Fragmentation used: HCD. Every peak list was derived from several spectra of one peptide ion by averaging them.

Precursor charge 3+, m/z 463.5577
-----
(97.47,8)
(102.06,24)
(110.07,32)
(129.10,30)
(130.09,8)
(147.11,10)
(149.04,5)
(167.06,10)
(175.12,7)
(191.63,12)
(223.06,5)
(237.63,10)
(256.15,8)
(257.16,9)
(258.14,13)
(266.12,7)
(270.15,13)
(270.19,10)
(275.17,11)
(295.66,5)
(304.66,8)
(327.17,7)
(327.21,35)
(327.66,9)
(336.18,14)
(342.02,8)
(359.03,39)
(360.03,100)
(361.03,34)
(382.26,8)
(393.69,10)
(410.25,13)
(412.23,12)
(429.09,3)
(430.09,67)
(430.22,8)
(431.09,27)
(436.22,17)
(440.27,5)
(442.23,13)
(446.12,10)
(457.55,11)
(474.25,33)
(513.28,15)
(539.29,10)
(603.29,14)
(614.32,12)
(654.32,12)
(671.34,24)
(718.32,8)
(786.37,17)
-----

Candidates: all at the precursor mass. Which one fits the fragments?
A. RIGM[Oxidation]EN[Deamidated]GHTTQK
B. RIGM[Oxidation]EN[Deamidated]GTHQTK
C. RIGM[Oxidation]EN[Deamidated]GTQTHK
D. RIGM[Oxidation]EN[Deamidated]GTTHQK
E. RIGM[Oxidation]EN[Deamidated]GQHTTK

Option D.

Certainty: very strong
Annotation: 147.11 [y1]; 275.17 [y2]; 412.23 [y3]; 513.28 [y4]; 614.32 [y5]; 671.34 [y6]; 336.18 [y6++]; 786.37 [y7]; 393.69 [y7++]; 270.19 [b2]; 327.21 [b3]; 474.25 [b4]; 237.63 [b4++]; 603.29 [b5]; 718.32 [b6]; 129.10 [y1-H2O]; 130.09 [y1-NH3]; 257.16 [y2-H2O]; 258.14 [y2-NH3]; 654.32 [y6-NH3]; 327.17 [y6-H2O++]; 327.66 [y6-NH3++]; 410.25 [b4-CH4SO]; 539.29 [b5-CH4SO]; 442.23 [p-CH4SO+++]; 457.55 [p-H2O+++]; 102.06 [imm E]; 110.07 [imm H]